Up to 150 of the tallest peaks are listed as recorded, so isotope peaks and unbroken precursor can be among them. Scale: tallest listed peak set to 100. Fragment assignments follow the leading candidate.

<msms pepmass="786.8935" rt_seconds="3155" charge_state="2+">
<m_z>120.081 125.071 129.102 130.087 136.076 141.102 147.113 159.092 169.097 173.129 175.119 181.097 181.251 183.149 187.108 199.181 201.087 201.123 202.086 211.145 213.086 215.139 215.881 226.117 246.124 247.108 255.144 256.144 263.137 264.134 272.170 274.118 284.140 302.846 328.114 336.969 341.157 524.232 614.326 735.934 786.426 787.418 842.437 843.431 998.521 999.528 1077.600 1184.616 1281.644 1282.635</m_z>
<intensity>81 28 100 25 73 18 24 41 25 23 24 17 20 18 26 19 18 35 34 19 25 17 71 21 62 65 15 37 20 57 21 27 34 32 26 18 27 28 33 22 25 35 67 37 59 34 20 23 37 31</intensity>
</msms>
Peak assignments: imm. Y at 136.076, imm. W at 159.092, y1 at 175.119, y2-17 at 255.144, a2 at 264.134, y2 at 272.170, b2-18 at 274.118, y5 at 614.326, y7 at 842.437, y9 at 998.521, y9 M+1 at 999.528, y10 at 1184.616, y11 at 1281.644
Putative IDs:
1. QYPWGVVEVENPR, 99%
Monoisotopic mass: 1571.7732 Da
Matched intensity: 30%
Bond coverage: 7 of 12
Measured neutral mass: 1571.772 Da
Residues the ladder does not order: Q1-Y2, G5-V6, V7-E8, V9-N11

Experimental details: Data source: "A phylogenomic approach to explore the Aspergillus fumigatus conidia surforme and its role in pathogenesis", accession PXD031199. Recorded for this sample: material: conidial surface peptides (trypsin shaving); medium: potato dextrose agar. Peptides were produced with trypsin as the protease. Data were collected on Q Exactive HF.